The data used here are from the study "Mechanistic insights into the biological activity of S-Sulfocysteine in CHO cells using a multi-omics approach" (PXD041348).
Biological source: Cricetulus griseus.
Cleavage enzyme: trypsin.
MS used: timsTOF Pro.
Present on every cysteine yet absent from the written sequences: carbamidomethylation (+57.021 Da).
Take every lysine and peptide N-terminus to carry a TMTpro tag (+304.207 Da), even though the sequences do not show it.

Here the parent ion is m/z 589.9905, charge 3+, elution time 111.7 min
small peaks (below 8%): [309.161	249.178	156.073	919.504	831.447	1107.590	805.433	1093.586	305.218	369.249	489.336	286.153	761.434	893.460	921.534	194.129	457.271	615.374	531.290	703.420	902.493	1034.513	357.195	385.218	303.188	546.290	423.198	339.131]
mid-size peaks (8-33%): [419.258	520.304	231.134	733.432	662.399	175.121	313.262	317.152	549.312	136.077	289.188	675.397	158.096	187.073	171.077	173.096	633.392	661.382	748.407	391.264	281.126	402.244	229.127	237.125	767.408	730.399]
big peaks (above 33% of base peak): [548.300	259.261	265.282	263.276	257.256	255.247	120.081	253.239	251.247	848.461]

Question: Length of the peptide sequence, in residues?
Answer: Its length is 13 residues.

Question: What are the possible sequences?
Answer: NEISTADAIFVQR
Reliability: very high

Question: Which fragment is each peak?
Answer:
175.12 → y1
402.24 → y3
549.31 → y4
662.40 → y5
733.43 → y6
848.46 → y7
919.50 → y8
1107.59 → y10
419.26 → b1
548.30 → b2
661.38 → b3
748.41 → b4
286.15 → y2-17
385.22 → y3-17
730.40 → b4-18
831.45 → b5-18
902.49 → b6-18
391.26 → a1
520.30 → a2
633.39 → a3
120.08 → immonium F